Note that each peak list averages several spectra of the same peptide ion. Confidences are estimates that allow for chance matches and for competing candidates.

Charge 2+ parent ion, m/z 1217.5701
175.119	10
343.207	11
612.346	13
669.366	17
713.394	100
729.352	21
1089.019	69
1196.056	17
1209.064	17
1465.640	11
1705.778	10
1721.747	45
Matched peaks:
ion	m/z
y7	713.394
y20²⁺	1089.019
b16	1721.747
b7	729.352
prec-NH3²⁺	1209.064
y6	612.346
y3	343.207
y1	175.119
y16	1705.778
Peptide call: AADIRSDEEQTSTTTDTPATPAR
How sure: 90%
Monoisotopic mass: 2433.1256 Da; Residues whose order the peaks leave open: A1-D3, I4-D7, E8-D16, P18-T20, P21-A22

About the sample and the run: The material is from Escherichia coli. Fragmentation | HCD.